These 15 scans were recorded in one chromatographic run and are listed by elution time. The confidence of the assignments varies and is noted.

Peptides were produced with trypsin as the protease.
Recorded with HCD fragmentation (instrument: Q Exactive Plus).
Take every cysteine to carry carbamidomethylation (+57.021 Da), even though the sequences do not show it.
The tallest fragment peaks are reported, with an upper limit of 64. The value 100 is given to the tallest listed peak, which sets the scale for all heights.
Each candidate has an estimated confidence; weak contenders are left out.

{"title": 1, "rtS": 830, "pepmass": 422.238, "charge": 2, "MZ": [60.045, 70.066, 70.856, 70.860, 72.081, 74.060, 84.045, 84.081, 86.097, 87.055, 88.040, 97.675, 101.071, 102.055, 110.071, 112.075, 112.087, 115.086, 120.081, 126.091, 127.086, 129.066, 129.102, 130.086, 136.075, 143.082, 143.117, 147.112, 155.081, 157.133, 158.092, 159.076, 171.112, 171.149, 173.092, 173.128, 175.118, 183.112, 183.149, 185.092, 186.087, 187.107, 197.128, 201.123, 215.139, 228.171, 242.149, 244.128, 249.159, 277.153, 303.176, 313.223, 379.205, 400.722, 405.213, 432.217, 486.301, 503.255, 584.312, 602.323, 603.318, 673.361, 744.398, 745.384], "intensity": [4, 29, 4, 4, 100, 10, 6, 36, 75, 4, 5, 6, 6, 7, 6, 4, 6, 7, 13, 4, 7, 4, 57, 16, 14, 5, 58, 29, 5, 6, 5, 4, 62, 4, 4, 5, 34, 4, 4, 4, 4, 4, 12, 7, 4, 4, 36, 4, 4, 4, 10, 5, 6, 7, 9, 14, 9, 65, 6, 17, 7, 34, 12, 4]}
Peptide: VAAVAEGAR - 99%
Modifications: none; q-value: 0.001
What each peak is: {"imm. V": 72.081, "imm. E-H2O": 84.045, "int. GA-CO": 101.071, "imm. E": 102.055, "imm. R-NH3": 112.087, "int. AA-CO": 115.086, "int. GA": 129.066, "int. AA": 143.082, "a2": 143.117, "y1-NH3": 158.092, "b2": 171.112, "y1": 175.118, "b3": 242.149, "y3": 303.176, "y4": 432.217, "y5": 503.255, "y6-H2O": 584.312, "y6": 602.323, "y7": 673.361, "y8": 744.398}

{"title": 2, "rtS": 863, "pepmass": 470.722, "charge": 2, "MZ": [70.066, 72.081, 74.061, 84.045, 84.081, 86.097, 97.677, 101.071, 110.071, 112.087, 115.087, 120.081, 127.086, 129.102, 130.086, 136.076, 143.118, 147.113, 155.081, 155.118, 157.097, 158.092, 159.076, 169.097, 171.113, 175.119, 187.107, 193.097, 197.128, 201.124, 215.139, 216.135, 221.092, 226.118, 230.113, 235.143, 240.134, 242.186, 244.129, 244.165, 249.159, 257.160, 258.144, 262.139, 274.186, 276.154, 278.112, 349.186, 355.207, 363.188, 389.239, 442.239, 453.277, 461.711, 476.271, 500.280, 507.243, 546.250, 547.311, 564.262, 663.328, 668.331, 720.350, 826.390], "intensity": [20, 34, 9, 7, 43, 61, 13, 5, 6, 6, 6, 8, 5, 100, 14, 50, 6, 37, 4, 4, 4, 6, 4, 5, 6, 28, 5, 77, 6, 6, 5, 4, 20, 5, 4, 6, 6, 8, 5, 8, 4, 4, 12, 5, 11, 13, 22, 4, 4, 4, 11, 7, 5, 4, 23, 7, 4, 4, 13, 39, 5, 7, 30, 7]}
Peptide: GYGVGGSTDK - 99%
Modifications: none; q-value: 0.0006
What each peak is: {"imm. V": 72.081, "imm. T": 74.061, "imm. K-NH3": 84.081, "y1-H2O": 129.102, "y1-NH3": 130.086, "imm. Y": 136.076, "y1": 147.113, "a2": 193.097, "b2": 221.092, "y2-H2O": 244.129, "y2": 262.139, "b3": 278.112, "y3": 363.188, "parent-H2O 2+": 461.711, "y5": 507.243, "y6-H2O": 546.250, "y6": 564.262, "y7": 663.328, "y8": 720.350}

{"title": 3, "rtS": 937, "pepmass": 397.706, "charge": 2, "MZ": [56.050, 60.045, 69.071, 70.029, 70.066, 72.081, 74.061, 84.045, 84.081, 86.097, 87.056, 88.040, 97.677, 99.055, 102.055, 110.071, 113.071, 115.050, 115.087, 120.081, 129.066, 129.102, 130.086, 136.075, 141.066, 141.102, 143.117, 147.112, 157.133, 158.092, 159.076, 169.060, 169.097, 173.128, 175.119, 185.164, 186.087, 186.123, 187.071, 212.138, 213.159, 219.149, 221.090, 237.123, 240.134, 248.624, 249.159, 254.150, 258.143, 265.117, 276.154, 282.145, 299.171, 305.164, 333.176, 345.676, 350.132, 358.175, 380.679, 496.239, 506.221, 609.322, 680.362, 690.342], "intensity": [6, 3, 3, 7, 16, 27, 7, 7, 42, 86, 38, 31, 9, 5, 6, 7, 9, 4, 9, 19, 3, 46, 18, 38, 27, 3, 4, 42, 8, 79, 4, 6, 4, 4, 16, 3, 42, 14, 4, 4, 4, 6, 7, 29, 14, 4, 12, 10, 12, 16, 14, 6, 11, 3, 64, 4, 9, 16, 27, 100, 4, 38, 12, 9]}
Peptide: unassigned

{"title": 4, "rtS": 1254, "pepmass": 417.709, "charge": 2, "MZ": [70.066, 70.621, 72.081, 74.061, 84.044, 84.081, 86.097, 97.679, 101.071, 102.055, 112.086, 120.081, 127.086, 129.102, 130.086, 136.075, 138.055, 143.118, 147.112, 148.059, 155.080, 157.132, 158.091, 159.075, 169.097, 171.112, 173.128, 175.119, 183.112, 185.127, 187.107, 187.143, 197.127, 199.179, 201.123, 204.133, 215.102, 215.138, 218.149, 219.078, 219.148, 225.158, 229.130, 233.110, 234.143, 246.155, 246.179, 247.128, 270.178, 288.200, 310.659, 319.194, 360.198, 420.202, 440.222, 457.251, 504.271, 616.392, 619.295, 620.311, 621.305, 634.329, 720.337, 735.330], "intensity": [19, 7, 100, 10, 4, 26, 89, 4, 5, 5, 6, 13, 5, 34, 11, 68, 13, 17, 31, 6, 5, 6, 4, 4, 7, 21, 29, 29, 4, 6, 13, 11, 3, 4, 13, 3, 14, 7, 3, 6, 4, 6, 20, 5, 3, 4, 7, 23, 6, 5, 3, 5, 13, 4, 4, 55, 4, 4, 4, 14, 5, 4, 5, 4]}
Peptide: VDYPGGAR - 99%
Modifications: none; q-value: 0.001
What each peak is: {"imm. P": 70.066, "imm. V": 72.081, "imm. R-NH3": 112.086, "int. PG-CO": 127.086, "imm. Y": 136.075, "int. PG": 155.080, "y1-NH3": 158.091, "y1": 175.119, "a2": 187.107, "b2": 215.102, "y5 2+": 229.130, "y2": 246.155, "y6 2+": 310.659, "y4": 360.198, "y5-NH3": 440.222, "y5": 457.251, "y6": 620.311, "y7": 735.330}

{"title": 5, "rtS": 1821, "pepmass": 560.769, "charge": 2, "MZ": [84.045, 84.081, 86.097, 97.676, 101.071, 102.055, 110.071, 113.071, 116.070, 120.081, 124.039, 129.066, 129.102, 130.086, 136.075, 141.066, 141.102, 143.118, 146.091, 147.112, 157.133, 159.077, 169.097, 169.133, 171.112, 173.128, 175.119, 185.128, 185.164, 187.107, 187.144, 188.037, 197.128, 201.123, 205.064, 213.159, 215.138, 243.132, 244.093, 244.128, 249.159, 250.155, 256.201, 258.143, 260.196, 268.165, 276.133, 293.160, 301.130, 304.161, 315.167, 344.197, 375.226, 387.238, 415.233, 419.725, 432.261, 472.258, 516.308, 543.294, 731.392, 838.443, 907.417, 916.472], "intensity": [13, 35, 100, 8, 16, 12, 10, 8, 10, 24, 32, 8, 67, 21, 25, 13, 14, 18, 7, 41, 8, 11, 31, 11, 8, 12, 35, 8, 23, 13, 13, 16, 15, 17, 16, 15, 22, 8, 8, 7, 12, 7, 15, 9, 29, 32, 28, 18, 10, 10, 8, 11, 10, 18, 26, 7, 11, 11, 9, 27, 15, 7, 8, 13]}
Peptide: GM[+15.9949]GQDQIDIK - 85%; or something unlisted - 15%
Modifications: oxidation on M2; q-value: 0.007
What each peak is: {"imm. Q-NH3": 84.045, "imm. K-NH3": 84.081, "imm. L/I": 86.097, "imm. Q": 101.071, "y1-H2O": 129.102, "y1-NH3": 130.086, "b2-CH4SO": 141.066, "y1": 147.112, "b2": 205.064, "y2": 260.196, "y3": 375.226, "y6": 731.392, "y8": 916.472}

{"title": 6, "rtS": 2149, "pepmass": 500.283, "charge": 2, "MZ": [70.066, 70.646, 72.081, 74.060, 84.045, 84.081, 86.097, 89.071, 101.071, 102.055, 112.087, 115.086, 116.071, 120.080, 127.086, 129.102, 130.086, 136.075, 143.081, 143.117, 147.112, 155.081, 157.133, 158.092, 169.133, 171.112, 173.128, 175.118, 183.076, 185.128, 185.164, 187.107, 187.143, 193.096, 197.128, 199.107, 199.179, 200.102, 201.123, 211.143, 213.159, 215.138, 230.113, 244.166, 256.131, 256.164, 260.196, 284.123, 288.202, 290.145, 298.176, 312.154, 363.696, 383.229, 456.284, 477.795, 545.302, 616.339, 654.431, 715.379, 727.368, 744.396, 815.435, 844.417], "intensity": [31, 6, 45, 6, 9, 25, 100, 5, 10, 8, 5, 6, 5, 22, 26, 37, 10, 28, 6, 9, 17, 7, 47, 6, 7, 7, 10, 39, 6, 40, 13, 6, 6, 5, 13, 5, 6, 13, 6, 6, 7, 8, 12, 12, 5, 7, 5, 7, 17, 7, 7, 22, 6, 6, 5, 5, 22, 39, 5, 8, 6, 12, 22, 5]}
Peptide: ALAQAGAEIR - 90%
Modifications: none; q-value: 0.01
What each peak is: {"imm. E-H2O": 84.045, "imm. L/I": 86.097, "imm. Q": 101.071, "imm. E": 102.055, "imm. R-NH3": 112.087, "a2": 157.133, "y1-NH3": 158.092, "y1": 175.118, "b2": 185.128, "int. AGA": 200.102, "b3": 256.164, "y2": 288.202, "y7-H2O 2+": 363.696, "y5": 545.302, "y6": 616.339, "y7-NH3": 727.368, "y7": 744.396, "y8": 815.435}

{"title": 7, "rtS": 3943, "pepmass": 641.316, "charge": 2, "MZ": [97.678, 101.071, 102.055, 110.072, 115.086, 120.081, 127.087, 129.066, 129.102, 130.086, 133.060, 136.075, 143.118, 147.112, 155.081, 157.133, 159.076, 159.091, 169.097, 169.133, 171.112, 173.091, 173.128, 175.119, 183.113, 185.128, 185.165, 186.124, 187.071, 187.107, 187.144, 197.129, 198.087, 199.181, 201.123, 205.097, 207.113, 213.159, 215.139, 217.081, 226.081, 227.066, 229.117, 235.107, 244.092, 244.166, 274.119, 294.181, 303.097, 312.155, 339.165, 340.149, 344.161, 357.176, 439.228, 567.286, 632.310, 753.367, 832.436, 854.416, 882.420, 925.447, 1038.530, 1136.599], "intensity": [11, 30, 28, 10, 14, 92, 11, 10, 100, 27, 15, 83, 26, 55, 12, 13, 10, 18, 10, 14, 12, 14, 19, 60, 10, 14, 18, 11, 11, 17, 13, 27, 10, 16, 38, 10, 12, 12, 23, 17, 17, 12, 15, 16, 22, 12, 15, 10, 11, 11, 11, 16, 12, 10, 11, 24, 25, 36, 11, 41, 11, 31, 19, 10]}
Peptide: QDLATWQTYR - 99%
Modifications: none; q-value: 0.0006
What each peak is: {"a1": 101.071, "imm. Y": 136.075, "imm. W": 159.091, "y1": 175.119, "b2-H2O": 226.081, "b2-NH3": 227.066, "b2": 244.092, "b3-H2O": 339.165, "b3-NH3": 340.149, "b3": 357.176, "y3": 439.228, "y4": 567.286, "parent-H2O 2+": 632.310, "y5": 753.367, "y6": 854.416, "y7": 925.447, "y8": 1038.530}

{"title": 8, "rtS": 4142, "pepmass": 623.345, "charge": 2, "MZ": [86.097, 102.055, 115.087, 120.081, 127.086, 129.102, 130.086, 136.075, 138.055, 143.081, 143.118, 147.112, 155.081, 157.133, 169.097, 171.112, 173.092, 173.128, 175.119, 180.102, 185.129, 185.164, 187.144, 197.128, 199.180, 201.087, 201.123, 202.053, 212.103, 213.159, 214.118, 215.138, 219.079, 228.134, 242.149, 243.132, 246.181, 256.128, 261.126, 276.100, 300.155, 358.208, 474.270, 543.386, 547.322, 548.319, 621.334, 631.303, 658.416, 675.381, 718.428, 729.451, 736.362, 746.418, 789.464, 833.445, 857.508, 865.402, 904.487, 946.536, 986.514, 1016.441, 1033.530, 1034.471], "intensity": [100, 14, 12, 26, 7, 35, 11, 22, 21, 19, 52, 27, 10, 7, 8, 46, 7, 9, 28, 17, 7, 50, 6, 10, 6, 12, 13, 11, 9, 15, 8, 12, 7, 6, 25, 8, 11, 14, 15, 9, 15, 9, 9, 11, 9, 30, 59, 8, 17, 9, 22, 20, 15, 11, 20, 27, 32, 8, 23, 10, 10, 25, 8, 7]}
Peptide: GLELSAQGTLTR - 90%
Modifications: none; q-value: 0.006
What each peak is: {"imm. L/I": 86.097, "imm. E": 102.055, "a2": 143.118, "b2": 171.112, "y1": 175.119, "b3": 300.155, "y5": 547.322, "y6": 675.381, "y7": 746.418, "y8": 833.445, "y9": 946.536}

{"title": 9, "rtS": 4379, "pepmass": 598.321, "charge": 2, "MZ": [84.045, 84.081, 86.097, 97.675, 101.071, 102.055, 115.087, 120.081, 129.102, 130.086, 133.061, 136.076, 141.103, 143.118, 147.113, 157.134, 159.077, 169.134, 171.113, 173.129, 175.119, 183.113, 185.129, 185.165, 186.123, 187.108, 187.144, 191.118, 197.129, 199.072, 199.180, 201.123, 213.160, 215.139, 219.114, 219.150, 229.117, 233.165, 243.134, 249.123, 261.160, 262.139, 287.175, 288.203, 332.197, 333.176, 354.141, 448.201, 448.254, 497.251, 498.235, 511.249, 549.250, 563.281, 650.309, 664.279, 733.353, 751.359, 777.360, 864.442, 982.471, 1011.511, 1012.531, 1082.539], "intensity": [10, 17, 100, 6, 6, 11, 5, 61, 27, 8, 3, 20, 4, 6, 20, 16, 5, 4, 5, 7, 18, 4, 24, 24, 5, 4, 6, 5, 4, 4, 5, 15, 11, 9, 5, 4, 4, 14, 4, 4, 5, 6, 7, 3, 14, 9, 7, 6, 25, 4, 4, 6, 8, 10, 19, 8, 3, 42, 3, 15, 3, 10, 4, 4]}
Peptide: IAFLTSDTATR - 99%
Modifications: none; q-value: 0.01
What each peak is: {"imm. L/I": 86.097, "imm. F": 120.081, "a2": 157.134, "y1": 175.119, "b2": 185.129, "int. LT-CO": 187.144, "int. AF-CO": 191.118, "int. LT-H2O": 197.129, "int. LT": 215.139, "int. AF": 219.114, "int. FL-CO": 233.165, "int. FL": 261.160, "b3": 332.197, "y4": 448.254, "y9-H2O 2+": 497.251, "y5": 563.281, "y6": 650.309, "y7-H2O": 733.353, "y7": 751.359, "y8": 864.442, "y9": 1011.511, "y10": 1082.539}

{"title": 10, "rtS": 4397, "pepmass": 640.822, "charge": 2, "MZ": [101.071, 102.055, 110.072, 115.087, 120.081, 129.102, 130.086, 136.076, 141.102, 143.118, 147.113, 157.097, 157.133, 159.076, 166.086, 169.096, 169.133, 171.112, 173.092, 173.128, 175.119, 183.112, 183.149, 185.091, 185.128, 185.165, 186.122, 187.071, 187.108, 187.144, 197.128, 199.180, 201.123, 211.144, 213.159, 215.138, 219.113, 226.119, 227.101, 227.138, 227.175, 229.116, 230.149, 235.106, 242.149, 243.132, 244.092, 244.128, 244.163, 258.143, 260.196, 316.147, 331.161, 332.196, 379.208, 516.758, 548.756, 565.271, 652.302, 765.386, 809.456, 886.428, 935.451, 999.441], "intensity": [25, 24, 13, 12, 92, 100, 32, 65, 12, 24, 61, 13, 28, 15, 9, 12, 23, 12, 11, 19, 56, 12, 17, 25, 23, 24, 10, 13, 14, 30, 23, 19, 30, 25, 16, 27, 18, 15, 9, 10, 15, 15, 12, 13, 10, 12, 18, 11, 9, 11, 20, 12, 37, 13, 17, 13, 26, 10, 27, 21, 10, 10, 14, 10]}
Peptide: IAPSM[+15.9949]LSADFGR - 99%
Modifications: oxidation on M5; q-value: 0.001
What each peak is: {"imm. F": 120.081, "a2": 157.133, "y1": 175.119, "b2": 185.128, "y3": 379.208, "y10-CH4SO 2+": 516.758, "y10 2+": 548.756, "y5": 565.271, "y6": 652.302, "y7": 765.386, "y9-CH4SO": 935.451}

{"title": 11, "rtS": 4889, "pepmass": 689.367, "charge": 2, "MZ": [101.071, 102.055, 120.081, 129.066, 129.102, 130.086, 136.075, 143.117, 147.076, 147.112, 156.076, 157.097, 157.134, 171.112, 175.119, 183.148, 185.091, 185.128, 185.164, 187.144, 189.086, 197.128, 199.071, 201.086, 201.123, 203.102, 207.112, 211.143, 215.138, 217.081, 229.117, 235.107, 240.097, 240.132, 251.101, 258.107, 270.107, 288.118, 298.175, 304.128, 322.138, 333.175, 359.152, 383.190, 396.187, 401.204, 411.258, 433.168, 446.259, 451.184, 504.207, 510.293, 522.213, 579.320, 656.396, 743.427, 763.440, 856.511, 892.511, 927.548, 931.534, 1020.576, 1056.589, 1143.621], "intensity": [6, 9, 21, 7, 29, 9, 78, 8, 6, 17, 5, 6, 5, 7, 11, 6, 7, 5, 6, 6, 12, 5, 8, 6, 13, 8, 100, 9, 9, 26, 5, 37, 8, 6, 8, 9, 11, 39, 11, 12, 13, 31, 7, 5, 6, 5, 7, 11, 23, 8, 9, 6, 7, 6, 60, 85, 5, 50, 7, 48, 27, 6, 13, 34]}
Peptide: AYSEAISPLIGEK - 99%
Modifications: none; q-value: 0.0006
What each peak is: {"imm. E": 102.055, "y1-H2O": 129.102, "y1-NH3": 130.086, "imm. Y": 136.075, "int. IG-CO": 143.117, "y1": 147.112, "int. SP-CO": 157.097, "int. AI-CO": 157.134, "int. IG": 171.112, "int. PL-CO": 183.148, "int. SP": 185.091, "int. AI": 185.128, "int. SE-CO": 189.086, "int. SE-H2O": 199.071, "int. EA": 201.086, "int. IS": 201.123, "a2": 207.112, "int. PL": 211.143, "int. SE": 217.081, "b2": 235.107, "int. YS": 251.101, "int. SEA-H2O": 270.107, "int. SEA": 288.118, "int. ISP": 298.175, "b3-H2O": 304.128, "b3": 322.138, "y3": 333.175, "int. SEAI": 401.204, "int. ISPL": 411.258, "b4-H2O": 433.168, "y4": 446.259, "b4": 451.184, "b5-H2O": 504.207, "int. PLIGE": 510.293, "b5": 522.213, "y6": 656.396, "y7": 743.427, "y8": 856.511, "y9": 927.548, "y10": 1056.589, "y11": 1143.621}

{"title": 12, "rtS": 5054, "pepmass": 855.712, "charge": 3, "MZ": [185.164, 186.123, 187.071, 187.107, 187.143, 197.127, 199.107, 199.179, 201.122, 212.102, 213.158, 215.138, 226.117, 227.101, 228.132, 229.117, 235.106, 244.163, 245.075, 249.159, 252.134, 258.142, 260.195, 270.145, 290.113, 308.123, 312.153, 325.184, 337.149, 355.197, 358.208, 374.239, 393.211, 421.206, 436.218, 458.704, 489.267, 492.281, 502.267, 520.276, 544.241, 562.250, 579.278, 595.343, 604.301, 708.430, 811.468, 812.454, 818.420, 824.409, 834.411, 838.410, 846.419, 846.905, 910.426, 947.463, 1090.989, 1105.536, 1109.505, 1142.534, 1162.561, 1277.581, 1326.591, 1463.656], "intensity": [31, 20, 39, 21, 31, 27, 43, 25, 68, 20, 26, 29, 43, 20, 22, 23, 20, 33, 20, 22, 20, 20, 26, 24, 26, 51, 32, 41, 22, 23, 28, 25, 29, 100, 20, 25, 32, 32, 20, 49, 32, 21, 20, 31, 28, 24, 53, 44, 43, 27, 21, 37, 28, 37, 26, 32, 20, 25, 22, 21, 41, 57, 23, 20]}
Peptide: GEPTAFQSHM[+15.9949]WDGSAETLDDNIK - 98%
Modifications: oxidation on M10; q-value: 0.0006
What each peak is: {"b2": 187.071, "y2": 260.195, "y3": 374.239, "y4": 489.267, "y5": 604.301, "y7": 818.420, "y8": 947.463, "y19 2+": 1090.989, "y10": 1105.536, "y11": 1162.561, "y12": 1277.581, "y13": 1463.656}

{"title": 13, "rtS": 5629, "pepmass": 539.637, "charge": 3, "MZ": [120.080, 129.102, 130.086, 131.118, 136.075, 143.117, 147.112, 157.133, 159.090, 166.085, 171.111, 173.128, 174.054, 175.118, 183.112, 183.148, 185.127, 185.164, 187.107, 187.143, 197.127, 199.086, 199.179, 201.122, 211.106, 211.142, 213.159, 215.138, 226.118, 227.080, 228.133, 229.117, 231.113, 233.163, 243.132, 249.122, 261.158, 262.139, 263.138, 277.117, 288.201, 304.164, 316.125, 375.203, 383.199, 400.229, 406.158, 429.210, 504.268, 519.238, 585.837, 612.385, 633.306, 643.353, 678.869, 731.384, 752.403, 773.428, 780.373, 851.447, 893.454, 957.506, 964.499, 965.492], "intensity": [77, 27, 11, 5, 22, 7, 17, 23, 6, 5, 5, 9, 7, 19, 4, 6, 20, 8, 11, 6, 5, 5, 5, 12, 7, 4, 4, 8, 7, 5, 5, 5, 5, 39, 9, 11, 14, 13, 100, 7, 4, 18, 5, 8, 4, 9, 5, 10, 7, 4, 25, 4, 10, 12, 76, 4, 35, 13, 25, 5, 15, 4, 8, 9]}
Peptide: LFADQIRPYIPAGR - 95%
Modifications: none; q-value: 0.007
What each peak is: {"imm. F": 120.080, "imm. Y": 136.075, "y1": 175.118, "int. IP-CO": 183.148, "int. IP": 211.142, "int. PAG": 226.118, "a2": 233.163, "b2": 261.158, "y4-NH3": 383.199, "y4": 400.229, "b4-H2O": 429.210, "y10 2+": 585.837, "y11 2+": 643.353, "y12 2+": 678.869, "y13 2+": 752.403, "y7": 773.428}

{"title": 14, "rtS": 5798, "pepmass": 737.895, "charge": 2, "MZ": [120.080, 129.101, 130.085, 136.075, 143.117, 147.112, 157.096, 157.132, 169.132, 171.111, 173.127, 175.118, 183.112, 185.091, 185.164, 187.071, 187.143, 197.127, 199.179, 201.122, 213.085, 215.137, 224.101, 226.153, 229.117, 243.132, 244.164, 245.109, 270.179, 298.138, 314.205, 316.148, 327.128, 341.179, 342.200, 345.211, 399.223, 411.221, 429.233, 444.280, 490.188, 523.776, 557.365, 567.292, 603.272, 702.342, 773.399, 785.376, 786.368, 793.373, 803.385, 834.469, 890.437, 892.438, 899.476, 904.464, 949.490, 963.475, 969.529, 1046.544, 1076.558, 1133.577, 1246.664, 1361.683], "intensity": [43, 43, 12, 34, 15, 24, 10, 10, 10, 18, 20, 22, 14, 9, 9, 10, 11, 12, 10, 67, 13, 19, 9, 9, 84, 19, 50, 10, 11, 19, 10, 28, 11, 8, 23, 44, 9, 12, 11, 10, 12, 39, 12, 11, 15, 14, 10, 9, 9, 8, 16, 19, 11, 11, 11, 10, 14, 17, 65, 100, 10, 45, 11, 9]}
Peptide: IDLSPDNYLVTPK - 99%
Modifications: none; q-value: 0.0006
What each peak is: {"y1-H2O": 129.101, "y1-NH3": 130.085, "imm. Y": 136.075, "y1": 147.112, "int. SP-CO": 157.096, "int. SP": 185.091, "a2": 201.122, "int. PD": 213.085, "y2-H2O": 226.153, "b2": 229.117, "y2": 244.164, "int. DLS-H2O": 298.138, "a3": 314.205, "int. DLS": 316.148, "int. PDN": 327.128, "b3": 342.200, "y3": 345.211, "b4-H2O": 411.221, "b4": 429.233, "y4": 444.280, "int. PDNY": 490.188, "y9 2+": 523.776, "y5": 557.365, "y10 2+": 567.292, "int. PDNYL": 603.272, "int. PDNYLV": 702.342, "y7": 834.469, "y8": 949.490, "y9": 1046.544, "y10": 1133.577, "y11": 1246.664, "y12": 1361.683}

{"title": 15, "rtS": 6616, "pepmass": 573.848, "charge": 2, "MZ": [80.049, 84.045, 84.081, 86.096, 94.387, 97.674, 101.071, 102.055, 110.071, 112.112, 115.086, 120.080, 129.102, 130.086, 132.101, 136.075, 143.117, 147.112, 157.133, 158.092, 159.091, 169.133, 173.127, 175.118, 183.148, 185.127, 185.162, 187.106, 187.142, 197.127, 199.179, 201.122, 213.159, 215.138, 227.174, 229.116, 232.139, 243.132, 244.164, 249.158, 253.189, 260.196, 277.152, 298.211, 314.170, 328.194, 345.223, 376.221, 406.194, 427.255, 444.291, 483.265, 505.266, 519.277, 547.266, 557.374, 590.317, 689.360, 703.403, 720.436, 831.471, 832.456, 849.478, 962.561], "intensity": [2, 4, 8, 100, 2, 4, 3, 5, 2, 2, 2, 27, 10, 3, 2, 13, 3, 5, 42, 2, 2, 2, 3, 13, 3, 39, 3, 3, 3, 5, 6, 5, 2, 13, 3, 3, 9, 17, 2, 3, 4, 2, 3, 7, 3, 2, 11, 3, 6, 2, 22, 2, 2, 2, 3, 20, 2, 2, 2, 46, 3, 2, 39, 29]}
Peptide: ALLEYLVIGR - 99%
Modifications: none; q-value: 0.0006
What each peak is: {"imm. E-H2O": 84.045, "imm. L/I": 86.096, "imm. E": 102.055, "imm. Y": 136.075, "a2": 157.133, "y1-NH3": 158.092, "y1": 175.118, "b2": 185.127, "int. LV-CO": 185.162, "int. LL-CO": 199.179, "int. LV": 213.159, "int. LE-CO": 215.138, "int. LL": 227.174, "y2": 232.139, "int. LE": 243.132, "int. YL-CO": 249.158, "int. YL": 277.152, "b3": 298.211, "y3-NH3": 328.194, "y3": 345.223, "int. YLV": 376.221, "int. LEY": 406.194, "b4": 427.255, "y4": 444.291, "int. EYLV": 505.266, "int. LLEY": 519.277, "y5": 557.374, "b5": 590.317, "b6": 703.403, "y6": 720.436, "y7-H2O": 831.471, "y7-NH3": 832.456, "y7": 849.478, "y8": 962.561}